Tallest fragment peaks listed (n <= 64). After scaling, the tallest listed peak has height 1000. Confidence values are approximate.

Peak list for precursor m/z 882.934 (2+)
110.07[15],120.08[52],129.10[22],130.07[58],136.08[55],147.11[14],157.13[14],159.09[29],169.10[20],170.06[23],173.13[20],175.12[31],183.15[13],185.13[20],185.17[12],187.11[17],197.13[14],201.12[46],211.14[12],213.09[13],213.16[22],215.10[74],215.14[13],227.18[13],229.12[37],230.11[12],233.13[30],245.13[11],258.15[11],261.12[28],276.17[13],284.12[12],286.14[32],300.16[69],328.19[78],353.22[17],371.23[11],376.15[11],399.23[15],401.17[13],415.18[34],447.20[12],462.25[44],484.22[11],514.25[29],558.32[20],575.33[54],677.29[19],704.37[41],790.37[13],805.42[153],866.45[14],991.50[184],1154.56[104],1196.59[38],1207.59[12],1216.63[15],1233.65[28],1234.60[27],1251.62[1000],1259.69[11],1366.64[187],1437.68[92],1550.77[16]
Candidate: VDLADPYWTEIWTR
Conf.: secure
Mods: none
Molecular formula: C83H117N19O24
Theoretical neutral mass: 1763.8519 Da
Explained intensity: 81%
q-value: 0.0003
Residues whose order the peaks leave open: V1-D2
Labelled peaks:
110.07[15] = none,120.08[52] = none,129.10[22] = none,130.07[58] = none,136.08[55] = imm Y,147.11[14] = none,157.13[14] = internal LA-CO,159.09[29] = imm W,169.10[20] = none,170.06[23] = none,173.13[20] = none,175.12[31] = y1,183.15[13] = none,185.13[20] = internal LA,185.17[12] = none,187.11[17] = a2,197.13[14] = none,201.12[46] = internal DL-CO,211.14[12] = none,213.09[13] = internal DP,213.16[22] = none,215.10[74] = b2,215.14[13] = none,227.18[13] = none,229.12[37] = internal DL,230.11[12] = none,233.13[30] = internal PY-CO,245.13[11] = none,258.15[11] = none,261.12[28] = internal PY,276.17[13] = y2,284.12[12] = internal ADP,286.14[32] = none,300.16[69] = internal DLA,328.19[78] = b3,353.22[17] = none,371.23[11] = a4,376.15[11] = internal DPY,399.23[15] = b4,401.17[13] = none,415.18[34] = internal DLAD,447.20[12] = internal PYW,462.25[44] = y3,484.22[11] = none,514.25[29] = b5,558.32[20] = none,575.33[54] = y4,677.29[19] = internal PYWTE,704.37[41] = y5,790.37[13] = internal PYWTEI,805.42[153] = y6,866.45[14] = none,991.50[184] = y7,1154.56[104] = y8,1196.59[38] = none,1207.59[12] = none,1216.63[15] = none,1233.65[28] = none,1234.60[27] = none,1251.62[1000] = y9,1259.69[11] = none,1366.64[187] = y10,1437.68[92] = y11,1550.77[16] = y12

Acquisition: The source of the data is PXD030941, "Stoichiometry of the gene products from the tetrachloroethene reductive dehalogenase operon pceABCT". Cell-free extracts and soluble and membrane fractions from cultures grown on H2 with tetrachloroethene were analysed by discovery shotgun proteomics. These runs guided peptide selection for a targeted, heavy-peptide quantification. The peptides come from proteins digested with trypsin. Instrument: Orbitrap Exploris 480.